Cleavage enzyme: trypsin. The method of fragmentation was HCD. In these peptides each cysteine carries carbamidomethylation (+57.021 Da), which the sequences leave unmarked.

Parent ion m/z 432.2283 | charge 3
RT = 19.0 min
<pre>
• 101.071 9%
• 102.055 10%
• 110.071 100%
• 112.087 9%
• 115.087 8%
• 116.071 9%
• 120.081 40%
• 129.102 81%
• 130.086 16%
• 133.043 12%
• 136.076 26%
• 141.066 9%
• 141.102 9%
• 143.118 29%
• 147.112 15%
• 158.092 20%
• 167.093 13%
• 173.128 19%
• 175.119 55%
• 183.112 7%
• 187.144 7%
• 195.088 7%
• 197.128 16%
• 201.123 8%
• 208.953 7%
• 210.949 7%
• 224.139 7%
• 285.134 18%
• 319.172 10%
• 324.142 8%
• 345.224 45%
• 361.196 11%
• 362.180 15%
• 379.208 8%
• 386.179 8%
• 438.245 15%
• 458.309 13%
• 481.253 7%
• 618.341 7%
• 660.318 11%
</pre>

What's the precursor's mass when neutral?
Evaluating 3 × (m/z − 1.00728) gives 1293.663 Da.

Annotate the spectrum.
101.07 a1
110.07 H immonium
112.09 R-NH3 immonium
133.04 C(cam) immonium
158.09 y1-NH3
175.12 y1
224.14 b2-H2O
345.22 y3
361.20 b3-H2O
362.18 b3-NH3
379.21 b3
458.31 y4
618.34 y5

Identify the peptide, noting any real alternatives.
- QLHPSNCLGIR (confident)

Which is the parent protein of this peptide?
Kelch-like protein 4 (KLHL4, Q9C0H6), residues 278 to 288; it is shared, with other genes numbering 1.